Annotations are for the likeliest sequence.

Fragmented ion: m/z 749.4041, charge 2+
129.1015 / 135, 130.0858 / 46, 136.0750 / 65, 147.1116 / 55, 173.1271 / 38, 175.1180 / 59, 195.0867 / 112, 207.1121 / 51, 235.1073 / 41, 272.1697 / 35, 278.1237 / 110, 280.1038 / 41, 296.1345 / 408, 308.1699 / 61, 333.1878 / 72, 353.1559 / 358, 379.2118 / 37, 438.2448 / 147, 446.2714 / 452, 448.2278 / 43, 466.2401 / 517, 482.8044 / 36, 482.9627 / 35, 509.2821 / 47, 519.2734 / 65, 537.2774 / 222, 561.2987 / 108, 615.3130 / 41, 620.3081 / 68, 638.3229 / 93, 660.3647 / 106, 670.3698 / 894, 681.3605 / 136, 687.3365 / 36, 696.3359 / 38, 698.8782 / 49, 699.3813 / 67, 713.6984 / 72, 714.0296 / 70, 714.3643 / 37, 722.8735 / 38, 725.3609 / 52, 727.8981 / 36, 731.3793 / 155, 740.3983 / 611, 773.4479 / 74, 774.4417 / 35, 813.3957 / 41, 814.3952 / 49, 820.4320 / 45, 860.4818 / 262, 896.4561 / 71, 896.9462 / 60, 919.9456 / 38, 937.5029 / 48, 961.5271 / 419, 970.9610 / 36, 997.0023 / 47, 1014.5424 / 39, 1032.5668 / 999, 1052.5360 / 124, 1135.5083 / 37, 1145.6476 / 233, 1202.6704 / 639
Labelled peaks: 175.1180 -> y1, 333.1878 -> y3, 446.2714 -> y4, 561.2987 -> y5, 660.3647 -> y6, 773.4479 -> y7, 860.4818 -> y8, 961.5271 -> y9, 1032.5668 -> y10, 1145.6476 -> y11, 1202.6704 -> y12, 670.3698 -> y13^2, 698.8782 -> y14^2, 296.1345 -> b3, 353.1559 -> b4, 466.2401 -> b5, 537.2774 -> b6, 638.3229 -> b7, 725.3609 -> b8, 937.5029 -> b10, 1052.5360 -> b11, 278.1237 -> b3-18, 448.2278 -> b5-18, 620.3081 -> b7-18, 820.4320 -> b9-18, 438.2448 -> a5, 509.2821 -> a6, 740.3983 -> parent-18^2, 195.0867 -> int. GH, 308.1699 -> int. HGI, 699.3813 -> y14^2 M+1
Possible identities:
- TGHGIATSLVDLGTR [secure]
PTMs: none
Elemental formula: C63H108N20O22
Bonds covered: 13 of 14

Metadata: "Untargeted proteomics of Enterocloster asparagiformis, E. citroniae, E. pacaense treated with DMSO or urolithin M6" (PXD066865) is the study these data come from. The peptides result from digestion with trypsin. Source instrument: Orbitrap Fusion.